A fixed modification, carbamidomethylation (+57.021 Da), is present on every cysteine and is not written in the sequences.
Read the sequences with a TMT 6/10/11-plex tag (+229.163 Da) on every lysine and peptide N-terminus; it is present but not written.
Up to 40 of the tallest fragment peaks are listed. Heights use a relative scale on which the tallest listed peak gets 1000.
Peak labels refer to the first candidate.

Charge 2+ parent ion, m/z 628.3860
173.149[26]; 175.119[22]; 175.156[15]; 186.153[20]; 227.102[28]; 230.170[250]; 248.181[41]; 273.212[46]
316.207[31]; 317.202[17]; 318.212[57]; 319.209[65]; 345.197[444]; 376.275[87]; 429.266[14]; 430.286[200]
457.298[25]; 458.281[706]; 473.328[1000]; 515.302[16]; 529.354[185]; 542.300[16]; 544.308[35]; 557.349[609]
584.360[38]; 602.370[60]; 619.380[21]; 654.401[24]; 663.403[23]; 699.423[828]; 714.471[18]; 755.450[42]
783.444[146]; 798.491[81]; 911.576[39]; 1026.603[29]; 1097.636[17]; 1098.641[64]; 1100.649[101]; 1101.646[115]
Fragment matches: internal-PE = 227.102, whole tag = 230.170, a1 = 317.202, b1 = 345.197, y1 = 376.275, a2 = 430.286, b2 = 458.281, y2 = 473.328, a3 = 529.354, b3 = 557.349, y3-H2O = 584.360, y3 = 602.370, precursor-H2O++ = 619.380, b4 = 654.401, y4 = 699.423, a5 = 755.450, b5 = 783.444, y5 = 798.491, y6 = 911.576
Best hit: DLVPEPK
Certainty: 99%
Close rivals: nothing close
Precursor mass error: -1.2 ppm
Share of listed intensity explained: 86%
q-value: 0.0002
Protein match: Cytochrome c oxidase subunit 5A, mitochondrial (Cox5a, P12787)
Position in protein: 77-83
Species: Mus musculus
Peptide ends: one end was not made by the enzyme
Order taken from the database: none

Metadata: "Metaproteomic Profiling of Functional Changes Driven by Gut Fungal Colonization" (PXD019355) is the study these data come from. Source species: Mus musculus. The sample: material: jejunal tissue. The proteins were cleaved with trypsin. Mass spectrometer Orbitrap Fusion Lumos, fragmentation HCD.